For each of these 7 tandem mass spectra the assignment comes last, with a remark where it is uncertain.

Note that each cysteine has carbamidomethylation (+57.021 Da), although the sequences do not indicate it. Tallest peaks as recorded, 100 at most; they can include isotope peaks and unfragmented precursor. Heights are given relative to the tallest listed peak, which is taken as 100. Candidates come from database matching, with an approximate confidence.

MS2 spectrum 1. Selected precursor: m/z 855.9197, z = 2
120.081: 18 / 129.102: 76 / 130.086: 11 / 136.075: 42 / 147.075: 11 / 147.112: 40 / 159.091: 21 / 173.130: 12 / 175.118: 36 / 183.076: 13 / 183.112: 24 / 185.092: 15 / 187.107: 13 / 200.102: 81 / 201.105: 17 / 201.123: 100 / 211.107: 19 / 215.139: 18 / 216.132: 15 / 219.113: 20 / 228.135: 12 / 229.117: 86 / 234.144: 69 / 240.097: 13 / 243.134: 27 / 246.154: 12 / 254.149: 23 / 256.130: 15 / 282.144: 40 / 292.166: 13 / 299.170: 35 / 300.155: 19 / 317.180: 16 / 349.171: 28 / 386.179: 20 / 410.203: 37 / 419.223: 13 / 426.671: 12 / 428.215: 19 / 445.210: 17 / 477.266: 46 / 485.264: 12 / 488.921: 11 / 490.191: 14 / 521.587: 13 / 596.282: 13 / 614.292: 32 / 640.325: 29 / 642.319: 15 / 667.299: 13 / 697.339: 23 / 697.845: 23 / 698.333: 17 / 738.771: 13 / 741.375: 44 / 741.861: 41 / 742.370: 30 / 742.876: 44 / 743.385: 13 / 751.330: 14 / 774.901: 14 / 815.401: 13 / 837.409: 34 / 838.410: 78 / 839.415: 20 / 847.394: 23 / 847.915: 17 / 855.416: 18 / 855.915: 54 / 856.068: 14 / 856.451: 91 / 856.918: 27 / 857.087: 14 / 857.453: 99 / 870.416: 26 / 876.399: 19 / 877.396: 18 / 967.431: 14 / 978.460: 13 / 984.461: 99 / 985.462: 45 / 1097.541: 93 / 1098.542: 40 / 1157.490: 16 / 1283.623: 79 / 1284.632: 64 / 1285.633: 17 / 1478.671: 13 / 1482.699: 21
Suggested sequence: not identified

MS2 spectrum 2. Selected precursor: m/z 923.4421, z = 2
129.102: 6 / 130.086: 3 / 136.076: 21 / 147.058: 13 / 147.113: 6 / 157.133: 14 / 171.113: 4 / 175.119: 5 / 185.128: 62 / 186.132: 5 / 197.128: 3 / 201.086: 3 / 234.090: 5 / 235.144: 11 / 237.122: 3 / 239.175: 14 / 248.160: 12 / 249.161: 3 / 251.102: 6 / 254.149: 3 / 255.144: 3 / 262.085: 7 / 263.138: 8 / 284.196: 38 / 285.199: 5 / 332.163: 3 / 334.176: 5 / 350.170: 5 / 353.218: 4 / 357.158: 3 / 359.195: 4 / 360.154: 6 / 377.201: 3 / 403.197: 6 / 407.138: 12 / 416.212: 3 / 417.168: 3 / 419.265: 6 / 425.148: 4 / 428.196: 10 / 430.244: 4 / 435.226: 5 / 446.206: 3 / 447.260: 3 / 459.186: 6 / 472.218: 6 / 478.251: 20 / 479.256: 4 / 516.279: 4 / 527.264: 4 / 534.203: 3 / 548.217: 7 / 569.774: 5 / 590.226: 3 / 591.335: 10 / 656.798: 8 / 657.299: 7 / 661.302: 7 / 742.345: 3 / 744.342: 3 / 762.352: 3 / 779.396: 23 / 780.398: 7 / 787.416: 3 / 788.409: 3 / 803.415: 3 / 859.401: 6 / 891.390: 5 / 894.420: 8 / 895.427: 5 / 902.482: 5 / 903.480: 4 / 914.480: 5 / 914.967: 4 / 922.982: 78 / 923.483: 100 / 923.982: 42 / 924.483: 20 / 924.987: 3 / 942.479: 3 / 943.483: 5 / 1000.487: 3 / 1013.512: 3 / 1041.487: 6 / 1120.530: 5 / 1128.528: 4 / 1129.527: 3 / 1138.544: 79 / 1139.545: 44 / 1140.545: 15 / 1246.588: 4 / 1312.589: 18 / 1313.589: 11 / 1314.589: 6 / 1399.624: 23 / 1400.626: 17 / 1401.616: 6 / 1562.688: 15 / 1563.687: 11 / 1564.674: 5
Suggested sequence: WPPPVEPGTAVTS[Phospho]AQTK (confidence 0.70); else WPPPVEPGTAVT[Phospho]SAQTK (confidence 0.15)
Localization is not certain.
Explained peaks under the best match: {"129.10": "y1-H2O", "130.09": "y1-NH3", "147.11": "y1", "248.16": "y2", "249.16": "y2 isotope", "359.20": "y3-NH3", "430.24": "y4-NH3", "447.26": "y4", "478.25": "b4", "479.26": "b4 isotope", "516.28": "y5-H3PO4", "787.42": "y8-H3PO4", "803.42": "b7", "943.48": "b9-H2O", "1399.62": "b13", "1400.63": "b13 isotope", "1401.62": "b13 2nd isotope", "1562.69": "y15", "1563.69": "y15 isotope", "1564.67": "y15 2nd isotope"}

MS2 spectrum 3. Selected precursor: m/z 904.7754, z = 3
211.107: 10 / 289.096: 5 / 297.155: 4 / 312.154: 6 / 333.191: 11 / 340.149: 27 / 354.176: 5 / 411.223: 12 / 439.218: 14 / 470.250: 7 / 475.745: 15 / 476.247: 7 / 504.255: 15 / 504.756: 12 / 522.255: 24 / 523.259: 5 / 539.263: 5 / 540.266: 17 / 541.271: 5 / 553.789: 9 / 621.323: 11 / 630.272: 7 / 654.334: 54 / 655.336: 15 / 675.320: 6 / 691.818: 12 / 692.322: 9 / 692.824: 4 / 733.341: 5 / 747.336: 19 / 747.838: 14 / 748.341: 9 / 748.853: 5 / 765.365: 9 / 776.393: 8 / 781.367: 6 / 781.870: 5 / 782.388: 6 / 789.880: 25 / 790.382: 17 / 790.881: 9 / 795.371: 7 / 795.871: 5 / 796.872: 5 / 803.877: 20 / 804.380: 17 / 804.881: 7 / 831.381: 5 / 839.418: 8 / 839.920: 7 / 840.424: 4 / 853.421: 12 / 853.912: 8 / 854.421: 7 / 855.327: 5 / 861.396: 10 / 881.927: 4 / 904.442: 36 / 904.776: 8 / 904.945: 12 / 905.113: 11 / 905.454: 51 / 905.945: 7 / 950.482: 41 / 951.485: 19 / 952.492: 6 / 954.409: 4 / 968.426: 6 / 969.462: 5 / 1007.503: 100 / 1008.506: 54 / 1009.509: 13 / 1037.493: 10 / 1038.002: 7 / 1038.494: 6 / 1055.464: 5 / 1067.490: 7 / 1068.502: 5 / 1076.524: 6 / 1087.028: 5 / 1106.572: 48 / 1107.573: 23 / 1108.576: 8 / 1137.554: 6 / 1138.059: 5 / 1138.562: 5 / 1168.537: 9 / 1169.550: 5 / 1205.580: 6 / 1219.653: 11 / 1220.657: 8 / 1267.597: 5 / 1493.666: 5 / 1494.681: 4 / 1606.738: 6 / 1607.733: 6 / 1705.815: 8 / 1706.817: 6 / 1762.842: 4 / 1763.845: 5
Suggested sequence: no confident match

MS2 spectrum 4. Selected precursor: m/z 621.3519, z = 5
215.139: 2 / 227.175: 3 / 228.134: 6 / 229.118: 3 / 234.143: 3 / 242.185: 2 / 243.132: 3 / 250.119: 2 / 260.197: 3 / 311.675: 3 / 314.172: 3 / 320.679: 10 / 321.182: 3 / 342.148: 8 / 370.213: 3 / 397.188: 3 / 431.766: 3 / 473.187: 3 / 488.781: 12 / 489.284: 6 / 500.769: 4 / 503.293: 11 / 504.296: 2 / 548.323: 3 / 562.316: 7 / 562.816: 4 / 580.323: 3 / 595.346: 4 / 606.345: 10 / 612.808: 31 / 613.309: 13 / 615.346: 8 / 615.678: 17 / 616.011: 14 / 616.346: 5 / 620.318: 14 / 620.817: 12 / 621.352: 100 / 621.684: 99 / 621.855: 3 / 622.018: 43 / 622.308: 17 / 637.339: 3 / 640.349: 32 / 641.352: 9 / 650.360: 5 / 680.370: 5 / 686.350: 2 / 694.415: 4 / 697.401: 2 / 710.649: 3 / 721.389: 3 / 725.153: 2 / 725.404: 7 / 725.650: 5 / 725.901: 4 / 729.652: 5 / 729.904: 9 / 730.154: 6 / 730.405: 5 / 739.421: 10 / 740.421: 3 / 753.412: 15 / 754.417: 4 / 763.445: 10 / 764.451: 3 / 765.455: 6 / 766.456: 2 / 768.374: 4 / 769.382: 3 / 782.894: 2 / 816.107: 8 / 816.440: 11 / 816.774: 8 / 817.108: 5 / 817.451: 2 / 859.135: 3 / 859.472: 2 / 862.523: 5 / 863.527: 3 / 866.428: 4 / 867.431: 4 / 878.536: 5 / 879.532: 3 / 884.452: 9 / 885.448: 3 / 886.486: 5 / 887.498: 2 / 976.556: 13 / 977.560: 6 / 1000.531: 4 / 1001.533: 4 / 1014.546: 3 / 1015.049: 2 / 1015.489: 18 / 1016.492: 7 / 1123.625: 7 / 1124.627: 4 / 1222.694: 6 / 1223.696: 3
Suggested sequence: no peptide assigned

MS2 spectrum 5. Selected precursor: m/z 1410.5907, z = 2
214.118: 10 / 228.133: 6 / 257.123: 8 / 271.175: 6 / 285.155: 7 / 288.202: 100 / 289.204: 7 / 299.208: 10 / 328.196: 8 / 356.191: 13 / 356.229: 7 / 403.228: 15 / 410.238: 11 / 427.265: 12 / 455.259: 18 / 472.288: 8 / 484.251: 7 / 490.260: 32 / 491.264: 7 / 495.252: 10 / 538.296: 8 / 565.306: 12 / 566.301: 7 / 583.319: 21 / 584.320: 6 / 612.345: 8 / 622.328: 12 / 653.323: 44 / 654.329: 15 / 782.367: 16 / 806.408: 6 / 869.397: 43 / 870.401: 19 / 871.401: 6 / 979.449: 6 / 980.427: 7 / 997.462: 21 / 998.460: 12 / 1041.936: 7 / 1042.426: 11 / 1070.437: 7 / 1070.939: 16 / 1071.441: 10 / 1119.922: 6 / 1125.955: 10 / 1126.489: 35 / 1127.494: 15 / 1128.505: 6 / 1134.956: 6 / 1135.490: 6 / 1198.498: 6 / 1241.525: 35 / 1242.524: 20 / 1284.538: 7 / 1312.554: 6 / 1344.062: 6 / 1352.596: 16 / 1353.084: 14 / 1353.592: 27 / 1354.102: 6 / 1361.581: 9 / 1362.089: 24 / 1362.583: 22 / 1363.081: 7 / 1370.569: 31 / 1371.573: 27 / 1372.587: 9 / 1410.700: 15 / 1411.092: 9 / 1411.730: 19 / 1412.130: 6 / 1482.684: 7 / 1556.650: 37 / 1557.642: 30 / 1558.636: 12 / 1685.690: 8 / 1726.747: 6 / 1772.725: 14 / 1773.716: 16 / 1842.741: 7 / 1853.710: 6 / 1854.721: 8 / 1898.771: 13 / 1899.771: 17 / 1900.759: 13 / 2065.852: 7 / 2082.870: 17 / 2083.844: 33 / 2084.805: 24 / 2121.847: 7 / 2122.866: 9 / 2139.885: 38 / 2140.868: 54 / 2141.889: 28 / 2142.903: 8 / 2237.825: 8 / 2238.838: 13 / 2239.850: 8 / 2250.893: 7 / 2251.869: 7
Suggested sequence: VGGLGAQGPSGS[Phospho]SEWEDEQSEYSDIR (confidence 0.70); else VGGLGAQGPS[Phospho]GSSEWEDEQSEYSDIR (confidence 0.20); else VGGLGAQGPSGSS[Phospho]EWEDEQSEYSDIR (confidence 0.05)
Localization is not certain.
Explained peaks under the best match: {"214.12": "b3", "228.13": "int(GGL)", "257.12": "int(GAQ)", "271.18": "y2-NH3", "285.16": "int(GGLG)", "288.20": "y2", "289.20": "y2 isotope", "403.23": "y3", "427.27": "a6", "455.26": "b6", "490.26": "y4", "491.26": "y4 isotope", "565.31": "b7-H2O", "566.30": "b7-H2O isotope", "583.32": "b7", "584.32": "b7 isotope", "622.33": "b8-H2O", "653.32": "y5", "654.33": "y5 isotope", "782.37": "y6", "806.41": "b10-H2O", "869.40": "y7", "870.40": "y7 isotope", "871.40": "y7 2nd isotope", "979.45": "y8-H2O", "980.43": "y8-NH3", "997.46": "y8", "998.46": "y8 isotope", "1041.94": "y18-H3PO4++", "1042.43": "y18-H3PO4++ isotope", "1070.44": "y19-H3PO4++", "1070.94": "y19-H3PO4++ isotope", "1071.44": "y19-H3PO4++ 2nd isotope", "1126.49": "y9", "1127.49": "y9 isotope", "1128.51": "y9 2nd isotope", "1135.49": "b13", "1198.50": "y22-H3PO4++", "1241.53": "y10", "1242.52": "y10 isotope", "1361.58": "p-H3PO4++", "1362.09": "p-H3PO4++ isotope", "1362.58": "p-H3PO4++ 2nd isotope", "1363.08": "p-H3PO4++ 3rd isotope", "1370.57": "y11", "1371.57": "y11 isotope", "1372.59": "y11 2nd isotope", "1556.65": "y12", "1557.64": "y12 isotope", "1558.64": "y12 2nd isotope", "1685.69": "y13", "1772.73": "y14", "1773.72": "y14 isotope", "1898.77": "y16-H3PO4", "1899.77": "y16-H3PO4 isotope", "1900.76": "y16-H3PO4 2nd isotope", "2082.87": "y18-H3PO4", "2083.84": "y18-H3PO4 isotope", "2139.89": "y19-H3PO4", "2140.87": "y19-H3PO4 isotope", "2141.89": "y19-H3PO4 2nd isotope", "2142.90": "y19-H3PO4 3rd isotope", "2237.83": "y19", "2238.84": "y19 isotope", "2239.85": "y19 2nd isotope"}

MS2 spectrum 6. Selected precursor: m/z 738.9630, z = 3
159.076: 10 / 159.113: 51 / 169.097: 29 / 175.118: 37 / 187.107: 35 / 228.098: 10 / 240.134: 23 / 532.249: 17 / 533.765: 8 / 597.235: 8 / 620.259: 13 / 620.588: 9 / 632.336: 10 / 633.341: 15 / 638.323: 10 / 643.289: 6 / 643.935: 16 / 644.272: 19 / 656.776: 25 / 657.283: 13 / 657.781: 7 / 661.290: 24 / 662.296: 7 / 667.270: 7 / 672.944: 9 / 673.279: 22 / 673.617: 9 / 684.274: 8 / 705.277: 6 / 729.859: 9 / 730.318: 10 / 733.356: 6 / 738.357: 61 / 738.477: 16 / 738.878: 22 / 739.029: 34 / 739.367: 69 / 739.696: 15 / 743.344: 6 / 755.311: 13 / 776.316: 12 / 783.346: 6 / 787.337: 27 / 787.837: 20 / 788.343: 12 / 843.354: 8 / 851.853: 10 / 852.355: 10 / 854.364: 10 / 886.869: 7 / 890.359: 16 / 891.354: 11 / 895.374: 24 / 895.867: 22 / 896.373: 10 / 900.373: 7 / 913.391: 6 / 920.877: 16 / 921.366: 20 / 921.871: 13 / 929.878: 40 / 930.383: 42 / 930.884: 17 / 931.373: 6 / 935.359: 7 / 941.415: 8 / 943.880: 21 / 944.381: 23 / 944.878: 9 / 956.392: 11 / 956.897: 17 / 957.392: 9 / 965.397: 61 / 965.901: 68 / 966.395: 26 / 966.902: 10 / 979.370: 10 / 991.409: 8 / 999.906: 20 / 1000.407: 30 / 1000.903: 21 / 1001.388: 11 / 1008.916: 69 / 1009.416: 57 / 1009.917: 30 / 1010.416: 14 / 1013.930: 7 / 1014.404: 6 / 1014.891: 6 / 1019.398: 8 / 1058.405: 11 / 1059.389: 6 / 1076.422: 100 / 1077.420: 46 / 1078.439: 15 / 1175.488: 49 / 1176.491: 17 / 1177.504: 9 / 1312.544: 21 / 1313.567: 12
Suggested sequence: unidentified

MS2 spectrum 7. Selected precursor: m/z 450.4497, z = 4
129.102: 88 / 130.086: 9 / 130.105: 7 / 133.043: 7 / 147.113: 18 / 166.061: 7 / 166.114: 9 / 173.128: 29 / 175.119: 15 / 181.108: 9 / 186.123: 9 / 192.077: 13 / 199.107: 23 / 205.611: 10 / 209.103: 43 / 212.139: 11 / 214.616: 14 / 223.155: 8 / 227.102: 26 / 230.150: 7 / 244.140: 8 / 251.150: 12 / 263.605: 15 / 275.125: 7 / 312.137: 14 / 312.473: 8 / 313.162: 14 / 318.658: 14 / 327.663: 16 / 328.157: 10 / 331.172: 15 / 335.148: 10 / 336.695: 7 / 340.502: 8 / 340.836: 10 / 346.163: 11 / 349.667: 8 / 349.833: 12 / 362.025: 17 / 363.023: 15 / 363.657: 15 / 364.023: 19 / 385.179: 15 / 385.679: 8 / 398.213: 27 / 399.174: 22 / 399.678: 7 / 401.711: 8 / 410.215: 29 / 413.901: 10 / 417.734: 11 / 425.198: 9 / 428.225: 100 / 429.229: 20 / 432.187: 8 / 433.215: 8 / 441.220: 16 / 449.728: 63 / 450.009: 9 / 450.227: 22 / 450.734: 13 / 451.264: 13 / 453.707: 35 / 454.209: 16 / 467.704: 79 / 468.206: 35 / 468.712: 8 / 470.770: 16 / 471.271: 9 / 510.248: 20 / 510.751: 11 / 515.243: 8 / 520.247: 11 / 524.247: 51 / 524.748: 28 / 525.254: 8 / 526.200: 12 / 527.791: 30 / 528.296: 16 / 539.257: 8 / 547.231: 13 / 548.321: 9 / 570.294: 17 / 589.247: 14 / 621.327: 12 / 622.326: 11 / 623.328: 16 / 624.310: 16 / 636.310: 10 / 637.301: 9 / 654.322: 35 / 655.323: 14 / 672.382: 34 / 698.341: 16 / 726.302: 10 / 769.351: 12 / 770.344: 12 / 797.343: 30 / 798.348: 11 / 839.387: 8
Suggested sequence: AHHGEAGHHLPEPSS[Phospho]R (confidence 0.80); else AHHGEAGHHLPEPS[Phospho]SR (confidence 0.15)
Localization is not certain.
Explained peaks under the best match: {"175.12": "y1", "181.11": "a2", "209.10": "b2", "214.62": "y4-H3PO4++", "244.14": "y2-H3PO4", "263.61": "y4++", "312.14": "b9+++", "312.47": "b9+++ isotope", "327.66": "y6-H3PO4++", "331.17": "y3-H3PO4", "346.16": "b3", "349.83": "b10+++", "399.17": "b8++", "399.68": "b8++ isotope", "425.20": "b12+++", "428.23": "y4-H3PO4", "429.23": "y4-H3PO4 isotope", "467.70": "b9++", "468.21": "b9++ isotope", "468.71": "b9++ 2nd isotope", "515.24": "b10-H2O++", "524.25": "b10++", "524.75": "b10++ isotope", "525.25": "b10++ 2nd isotope", "526.20": "y4", "637.30": "b12++", "654.32": "y6-H3PO4", "655.32": "y6-H3PO4 isotope", "769.35": "a8", "770.34": "a8 isotope", "797.34": "b8", "798.35": "b8 isotope"}

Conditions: The analysed material came from Homo sapiens. Which instrument? Q Exactive.